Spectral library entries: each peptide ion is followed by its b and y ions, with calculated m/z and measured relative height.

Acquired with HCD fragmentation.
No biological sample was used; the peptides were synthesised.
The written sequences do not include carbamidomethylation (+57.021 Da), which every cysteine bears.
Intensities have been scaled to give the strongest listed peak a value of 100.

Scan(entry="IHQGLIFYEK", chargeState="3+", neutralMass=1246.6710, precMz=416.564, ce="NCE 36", mzs=[147.113, 218.619, 251.150, 276.155, 293.647, 379.209, 436.230, 439.219, 549.314, 586.287, 662.398, 699.371], intensities=[53, 1, 100, 55, 3, 35, 87, 62, 49, 52, 3, 5], ann=["y1", "b4(2+)", "b2", "y2", "y4(2+)", "b3", "b4", "y3", "b5", "y4", "b6", "y5"])

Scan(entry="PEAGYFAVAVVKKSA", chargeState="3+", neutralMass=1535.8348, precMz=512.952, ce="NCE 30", mzs=[177.087, 227.103, 266.676, 298.140, 305.182, 316.211, 351.729, 355.161, 401.263, 433.277, 436.782, 510.316, 518.225, 532.345, 591.848, 620.358, 631.414, 655.877, 665.293, 680.885, 702.451, 720.398, 736.330, 801.519, 835.398, 872.556, 906.436, 1019.625], intensities=[13, 49, 8, 30, 36, 27, 48, 10, 27, 50, 11, 13, 46, 61, 5, 18, 64, 59, 66, 5, 99, 26, 100, 28, 18, 14, 15, 7], ann=["y2", "b2", "y5(2+)", "b3", "y3", "y6(2+)", "y7(2+)", "b4", "y8(2+)", "y4", "y9(2+)", "y10(2+)", "b5", "y5", "y11(2+)", "y12(2+)", "y6", "y13(2+)", "b6", "b13(2+)", "y7", "y14(2+)", "b7", "y8", "b8", "y9", "b9", "y10"])

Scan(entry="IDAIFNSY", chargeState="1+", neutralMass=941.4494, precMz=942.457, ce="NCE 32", mzs=[182.081, 229.118, 269.113, 300.155, 383.156, 413.239, 530.225, 560.308, 674.351], intensities=[2, 30, 11, 100, 4, 11, 3, 2, 2], ann=["y1", "b2", "y2", "b3", "y3", "b4", "y4", "b5", "b6"])

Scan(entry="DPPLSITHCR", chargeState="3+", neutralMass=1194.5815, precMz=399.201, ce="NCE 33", mzs=[175.119, 213.087, 236.608, 287.132, 310.140, 335.150, 343.674, 387.190, 443.732, 472.209, 492.258, 573.256, 686.340, 773.372, 886.456], intensities=[14, 12, 7, 12, 1, 16, 6, 16, 12, 24, 16, 52, 21, 100, 33], ann=["y1", "b2", "y3(2+)", "y4(2+)", "b3", "y2", "y5(2+)", "y6(2+)", "y7(2+)", "y3", "y8(2+)", "y4", "y5", "y6", "y7"])

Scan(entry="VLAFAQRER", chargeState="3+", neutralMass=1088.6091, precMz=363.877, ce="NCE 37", mzs=[175.119, 213.160, 230.635, 294.664, 304.162, 330.183, 403.717, 439.236, 460.263, 495.778, 588.321, 659.358, 806.427, 877.464], intensities=[82, 18, 1, 6, 23, 18, 40, 100, 4, 36, 5, 14, 5, 4], ann=["y1", "b2", "y3(2+)", "y4(2+)", "y2", "y5(2+)", "y6(2+)", "y7(2+)", "y3", "y8(2+)", "y4", "y5", "y6", "y7"])

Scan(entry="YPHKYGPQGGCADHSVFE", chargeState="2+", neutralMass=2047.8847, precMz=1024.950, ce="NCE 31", mzs=[261.123, 295.129, 398.182, 526.277, 618.288, 716.309, 733.315, 746.362, 784.839, 828.355, 877.889, 894.892, 943.418, 951.423, 971.473, 1078.426, 1303.537, 1360.559, 1431.611, 1523.622], intensities=[15, 22, 59, 22, 39, 7, 10, 15, 27, 32, 39, 100, 20, 22, 10, 7, 15, 32, 17, 24], ann=["b2", "y2", "b3", "b4", "y5", "b13(2+)", "y6", "b6", "b14(2+)", "b15(2+)", "b16(2+)", "y16(2+)", "y17(2+)", "b17(2+)", "b8", "y10", "y12", "y13", "b13", "y14"])

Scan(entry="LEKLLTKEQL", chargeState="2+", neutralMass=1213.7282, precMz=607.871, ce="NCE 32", mzs=[132.102, 243.134, 260.160, 371.229, 389.203, 478.295, 484.313, 486.808, 517.298, 542.324, 551.329, 597.397, 618.346, 698.445, 731.430, 844.514, 955.582, 972.609, 1083.641, 1101.651], intensities=[11, 66, 16, 30, 12, 26, 78, 80, 46, 28, 45, 29, 82, 8, 100, 80, 21, 49, 6, 11], ann=["y1", "b2", "y2", "b3", "y3", "b8(2+)", "b4", "y8(2+)", "y4", "b9(2+)", "y9(2+)", "b5", "y5", "b6", "y6", "y7", "b8", "y8", "b9", "y9"])

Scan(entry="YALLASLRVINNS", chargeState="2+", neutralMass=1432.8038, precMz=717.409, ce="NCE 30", mzs=[106.050, 220.093, 235.108, 334.136, 348.192, 461.276, 702.389, 815.473, 888.530, 902.505, 973.543, 987.599, 1086.627, 1100.683, 1199.711, 1214.726, 1270.748], intensities=[6, 5, 99, 8, 74, 9, 17, 16, 17, 55, 100, 11, 48, 20, 23, 14, 6], ann=["y1", "y2", "b2", "y3", "b3", "b4", "y6", "y7", "b8", "y8", "y9", "b9", "y10", "b10", "y11", "b11", "y12"])

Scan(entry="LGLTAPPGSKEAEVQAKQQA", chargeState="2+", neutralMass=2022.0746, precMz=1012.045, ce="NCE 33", mzs=[171.113, 218.114, 284.197, 346.172, 385.245, 456.282, 474.267, 545.304, 553.334, 626.333, 673.363, 675.867, 735.881, 739.896, 772.431, 775.415, 784.407, 794.441, 819.926, 839.462, 870.450, 901.474, 903.491, 955.503, 967.521, 972.511, 1051.578, 1101.553, 1122.615, 1229.648, 1251.658, 1316.680, 1350.726, 1373.702, 1470.755, 1478.785, 1549.822, 1567.807, 1638.845, 1677.917], intensities=[9, 7, 15, 17, 16, 26, 29, 20, 6, 2, 10, 49, 10, 32, 7, 12, 100, 4, 7, 2, 3, 4, 11, 2, 6, 5, 3, 4, 4, 3, 6, 4, 17, 8, 22, 15, 10, 55, 4, 4], ann=["b2", "y2", "b3", "y3", "b4", "b5", "y4", "y5", "b6", "b13(2+)", "y6", "b14(2+)", "y14(2+)", "b15(2+)", "y7", "b16(2+)", "y15(2+)", "b9", "y16(2+)", "b17(2+)", "y17(2+)", "y8", "b18(2+)", "y19(2+)", "b19(2+)", "y9", "b11", "y10", "b12", "y11", "b13", "y12", "b14", "y13", "y14", "b15", "b16", "y15", "y16", "b17"])

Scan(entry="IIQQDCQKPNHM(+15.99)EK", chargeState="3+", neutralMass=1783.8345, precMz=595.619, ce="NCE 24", mzs=[227.175, 355.234, 386.176, 450.224, 594.268, 651.782, 715.811, 771.345, 779.840, 836.383], intensities=[24, 6, 1, 1, 6, 11, 26, 55, 100, 20], ann=["b2", "b3", "y6(2+)", "y7(2+)", "y9(2+)", "y10(2+)", "y11(2+)", "y6", "y12(2+)", "y13(2+)"])